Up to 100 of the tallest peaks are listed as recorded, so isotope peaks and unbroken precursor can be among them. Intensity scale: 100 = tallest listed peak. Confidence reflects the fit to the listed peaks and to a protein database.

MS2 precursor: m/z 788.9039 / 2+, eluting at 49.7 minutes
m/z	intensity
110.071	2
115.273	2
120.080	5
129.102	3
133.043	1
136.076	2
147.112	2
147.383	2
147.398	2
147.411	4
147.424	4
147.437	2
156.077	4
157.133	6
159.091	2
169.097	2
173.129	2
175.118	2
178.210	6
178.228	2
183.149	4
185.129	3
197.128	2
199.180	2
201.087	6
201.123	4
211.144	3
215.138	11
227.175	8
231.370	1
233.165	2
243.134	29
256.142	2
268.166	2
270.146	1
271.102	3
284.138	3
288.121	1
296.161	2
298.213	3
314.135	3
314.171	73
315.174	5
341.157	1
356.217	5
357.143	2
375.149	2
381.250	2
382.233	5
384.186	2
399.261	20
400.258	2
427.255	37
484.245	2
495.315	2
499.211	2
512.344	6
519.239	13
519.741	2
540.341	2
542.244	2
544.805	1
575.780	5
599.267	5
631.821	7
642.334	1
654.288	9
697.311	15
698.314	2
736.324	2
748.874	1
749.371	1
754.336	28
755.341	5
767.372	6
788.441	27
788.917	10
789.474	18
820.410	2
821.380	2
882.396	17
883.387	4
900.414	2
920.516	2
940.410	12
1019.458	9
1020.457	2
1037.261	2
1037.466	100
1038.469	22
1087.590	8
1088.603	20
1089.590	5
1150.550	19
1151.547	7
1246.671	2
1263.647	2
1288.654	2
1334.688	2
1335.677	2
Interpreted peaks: 156.077 (y1 +H); 271.102 (y2 +D); 384.186 (y3 +I); 499.211 (y4 +D); 697.311 (y6 +PT); 754.336 (y7 +G); 940.410 (y8 +W); 1037.466 (y9 +P); 519.239 (y9²⁺); 1150.550 (y10 +L); 575.780 (y10²⁺); 1263.647 (y11 +I); 1334.688 (y12 +A); 243.134 (b2 +IE); 314.171 (b3 +A); 427.255 (b4 +I); 540.341 (b5 +L); 736.324 (y7-H2O); 1019.458 (y9-H2O); 296.161 (b3-H2O); 215.138 (a2); 399.261 (a4); 512.344 (a5); 157.133 (AI-CO internal); 183.149 (LP-CO internal); 185.129 (AI internal); 199.180 (IL-CO internal); 201.087 (EA internal); 211.144 (LP internal); 227.175 (IL internal); 256.142 (PW-CO internal); 284.138 (PW internal); 298.213 (AIL internal); 314.135 (PTD internal); 341.157 (PWG internal); 542.244 (PTDID internal); 654.288 (PWGPTD internal); 110.071 (imm. H); 159.091 (imm. W); 315.174 (b3 isotope); 400.258 (a4 isotope); 519.741 (y9²⁺ isotope); 698.314 (y6 isotope); 755.341 (y7 isotope); 1020.457 (y9-H2O isotope); 1038.469 (y9 isotope); 1151.547 (y10 isotope); 1335.677 (y12 isotope)
Sequence: IEAILPWGPTDIDH, probability 0.99
Monoisotopic mass: 1575.7933 Da; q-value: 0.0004; Neutral mass: 1575.793 Da; Peptide ends: one end was not made by the enzyme; Order not fixed by the main ion series: I1-E2, P9-T10

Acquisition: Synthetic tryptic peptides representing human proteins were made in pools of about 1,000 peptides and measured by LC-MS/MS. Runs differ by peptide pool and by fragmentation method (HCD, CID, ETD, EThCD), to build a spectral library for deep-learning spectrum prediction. Experimental condition: run type: standard; material: synthetic tryptic peptide pool. Mass spectrometer Orbitrap Fusion ETD, fragmentation HCD. These are synthetic peptides, not a digest.